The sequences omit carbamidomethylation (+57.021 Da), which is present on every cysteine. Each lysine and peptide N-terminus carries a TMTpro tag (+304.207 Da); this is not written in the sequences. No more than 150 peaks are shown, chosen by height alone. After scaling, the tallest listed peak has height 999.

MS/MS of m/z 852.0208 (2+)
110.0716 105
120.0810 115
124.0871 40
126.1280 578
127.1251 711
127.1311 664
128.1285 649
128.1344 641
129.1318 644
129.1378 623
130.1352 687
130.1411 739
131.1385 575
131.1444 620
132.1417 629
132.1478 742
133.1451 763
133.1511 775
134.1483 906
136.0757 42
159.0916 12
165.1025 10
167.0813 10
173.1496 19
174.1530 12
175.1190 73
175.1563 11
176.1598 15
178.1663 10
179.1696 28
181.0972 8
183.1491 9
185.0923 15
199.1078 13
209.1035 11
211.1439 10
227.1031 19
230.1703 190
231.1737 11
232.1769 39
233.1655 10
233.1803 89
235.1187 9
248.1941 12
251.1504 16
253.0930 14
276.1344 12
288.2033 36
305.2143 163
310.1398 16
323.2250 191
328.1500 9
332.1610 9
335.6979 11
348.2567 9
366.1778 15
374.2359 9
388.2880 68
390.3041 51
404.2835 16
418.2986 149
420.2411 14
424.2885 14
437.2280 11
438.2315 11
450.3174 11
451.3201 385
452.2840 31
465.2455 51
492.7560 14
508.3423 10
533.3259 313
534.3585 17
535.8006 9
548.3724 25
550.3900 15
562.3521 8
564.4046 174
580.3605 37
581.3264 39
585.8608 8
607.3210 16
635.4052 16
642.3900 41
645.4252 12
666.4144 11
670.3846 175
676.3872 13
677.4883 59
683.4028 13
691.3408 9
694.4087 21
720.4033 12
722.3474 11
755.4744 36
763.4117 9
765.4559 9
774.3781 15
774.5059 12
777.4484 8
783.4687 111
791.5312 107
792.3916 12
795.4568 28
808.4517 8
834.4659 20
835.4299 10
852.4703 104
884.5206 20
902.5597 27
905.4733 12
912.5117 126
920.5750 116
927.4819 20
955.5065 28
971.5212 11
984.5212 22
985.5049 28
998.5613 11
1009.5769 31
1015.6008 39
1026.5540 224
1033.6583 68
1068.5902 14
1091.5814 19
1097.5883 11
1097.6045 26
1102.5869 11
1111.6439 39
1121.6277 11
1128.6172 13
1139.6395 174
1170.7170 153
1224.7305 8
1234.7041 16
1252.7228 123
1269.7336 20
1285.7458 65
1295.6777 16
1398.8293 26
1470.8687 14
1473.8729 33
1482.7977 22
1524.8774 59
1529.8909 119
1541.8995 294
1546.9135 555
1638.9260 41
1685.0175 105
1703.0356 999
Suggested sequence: LDHLENILK (confidence 99%)
Modified residues: only the fixed ones
Chemical formula: C65[13C]14H133N15[15N]4O21
Monoisotopic mass: 1702.0275 Da
Matched intensity: 81%
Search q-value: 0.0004
Organism: Python bivittatus
Measured neutral mass: 1702.027 Da
Order not fixed by the main ion series: none
Peaks accounted for: y1 at 451.3201, y2 at 564.4046, y3 at 677.4883, y4 at 791.5312, y5 at 920.5750, y6 at 1033.6583, y7 at 1170.7170, y7(2+) at 585.8608, y8 at 1285.7458, b1 at 418.2986, b2 at 533.3259, b3 at 670.3846, b4 at 783.4687, b5 at 912.5117, b6 at 1026.5540, b7 at 1139.6395, b8 at 1252.7228, y4-NH3 at 774.5059, y5-H2O at 902.5597, b4-H2O at 765.4559, b7-H2O at 1121.6277, b8-H2O at 1234.7041, a1 at 390.3041, a3 at 642.3900, a4 at 755.4744, a5 at 884.5206, a6 at 998.5613, a7 at 1111.6439, a8 at 1224.7305, p at 1703.0356, internal DHL at 366.1778, imm H at 110.0716, cleaved tag at 305.2143, reporter at 126.1280, reporter at 127.1251, reporter at 127.1311, reporter at 128.1285, reporter at 128.1344, reporter at 129.1318, reporter at 129.1378, reporter at 130.1352, reporter at 130.1411, reporter at 131.1385, reporter at 131.1444, reporter at 132.1417, reporter at 132.1478, reporter at 133.1451, reporter at 133.1511, reporter at 134.1483

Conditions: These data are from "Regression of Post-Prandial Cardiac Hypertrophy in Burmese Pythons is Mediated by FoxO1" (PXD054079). The sample comes from Python bivittatus. Conditions of this sample: material: heart ventricle tissue; mixed: pooled feeding timepoints (TMT multiplex). Protein cleavage by trypsin. Data were collected on Q Exactive HF-X. Peaks come from MaxQuant's processed lists, in which most multiply charged fragments are given as 1+.